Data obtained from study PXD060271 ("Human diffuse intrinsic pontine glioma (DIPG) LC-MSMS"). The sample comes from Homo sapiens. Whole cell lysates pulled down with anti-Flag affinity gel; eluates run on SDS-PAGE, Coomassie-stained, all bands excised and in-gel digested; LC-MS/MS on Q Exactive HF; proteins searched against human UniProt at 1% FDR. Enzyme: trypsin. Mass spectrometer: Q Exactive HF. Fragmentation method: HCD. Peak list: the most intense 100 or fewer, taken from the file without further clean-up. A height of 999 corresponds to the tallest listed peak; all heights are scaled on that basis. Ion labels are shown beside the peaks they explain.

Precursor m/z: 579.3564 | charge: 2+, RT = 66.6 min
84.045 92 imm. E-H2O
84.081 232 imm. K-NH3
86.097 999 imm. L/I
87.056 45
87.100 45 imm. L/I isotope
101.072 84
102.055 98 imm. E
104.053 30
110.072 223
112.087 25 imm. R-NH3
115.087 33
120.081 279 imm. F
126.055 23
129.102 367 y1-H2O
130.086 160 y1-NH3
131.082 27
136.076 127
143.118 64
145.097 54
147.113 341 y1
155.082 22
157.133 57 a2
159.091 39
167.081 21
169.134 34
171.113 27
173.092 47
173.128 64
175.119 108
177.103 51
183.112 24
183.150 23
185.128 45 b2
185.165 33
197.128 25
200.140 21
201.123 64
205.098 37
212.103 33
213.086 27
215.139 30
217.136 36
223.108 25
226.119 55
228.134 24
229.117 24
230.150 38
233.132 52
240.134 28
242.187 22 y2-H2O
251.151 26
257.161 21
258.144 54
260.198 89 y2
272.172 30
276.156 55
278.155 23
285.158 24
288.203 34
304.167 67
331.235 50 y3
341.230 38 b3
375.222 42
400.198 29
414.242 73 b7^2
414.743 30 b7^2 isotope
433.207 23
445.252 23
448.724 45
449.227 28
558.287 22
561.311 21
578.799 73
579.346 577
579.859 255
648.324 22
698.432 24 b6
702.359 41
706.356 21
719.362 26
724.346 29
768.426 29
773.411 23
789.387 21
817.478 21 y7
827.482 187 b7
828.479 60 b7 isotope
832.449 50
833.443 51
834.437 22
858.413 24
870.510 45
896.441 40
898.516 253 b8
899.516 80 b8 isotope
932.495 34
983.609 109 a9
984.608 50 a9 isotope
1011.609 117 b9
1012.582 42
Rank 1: IARPFIEALK (confident)
PTMs: none | Calculated mass: 1156.6968 Da | Precursor mass error: +1.2 ppm | Share of listed intensity explained: 51% | Bond coverage: 6 of 9 | Protein: E1A-binding protein p400 (EP400, Q96L91) | Position in protein: 2099-2108 | Measured neutral mass: 1156.698 Da | Residues the ladder does not order: I1-A2, P4-I6